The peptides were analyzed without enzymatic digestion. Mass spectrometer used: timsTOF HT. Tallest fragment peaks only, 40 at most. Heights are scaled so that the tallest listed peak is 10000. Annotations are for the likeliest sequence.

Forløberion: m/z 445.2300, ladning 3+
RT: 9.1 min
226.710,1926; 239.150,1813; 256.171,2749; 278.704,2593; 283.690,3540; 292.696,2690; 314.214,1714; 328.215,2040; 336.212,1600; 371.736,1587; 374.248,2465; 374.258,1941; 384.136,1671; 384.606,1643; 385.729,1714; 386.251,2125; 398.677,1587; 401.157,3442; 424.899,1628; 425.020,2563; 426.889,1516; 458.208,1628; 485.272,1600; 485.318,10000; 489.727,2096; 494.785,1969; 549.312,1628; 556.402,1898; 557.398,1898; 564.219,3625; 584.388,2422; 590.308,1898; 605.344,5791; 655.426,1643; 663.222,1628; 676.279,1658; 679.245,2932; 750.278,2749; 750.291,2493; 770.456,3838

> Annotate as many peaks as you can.
b4 (485.318), b7 (770.456), y4 (564.219), b5-H2O++ (283.690), y3 (401.157), y5 (679.245), b5++ (292.696), y6 (750.291), b5 (584.388), RTK internal (386.251), b6++ (328.215), b2-NH3 (239.150), b7++ (385.729), y3-NH3 (384.136), b6 (655.426)

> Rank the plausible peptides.
VRTKVADYMNH (99%)

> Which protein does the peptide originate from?
Alpha-amylase 1 (Amy1, P00687), residues 190 to 200 (not unique: other genes encoding it, 4).

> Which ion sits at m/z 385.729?
m/z 385.729 is labelled b7++, which refers to the first 7 residues (VRTKVAD), charge 2+.

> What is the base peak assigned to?
The peak at m/z 485.318 comes from b4, that is, the first 4 residues (VRTK), charge 1+.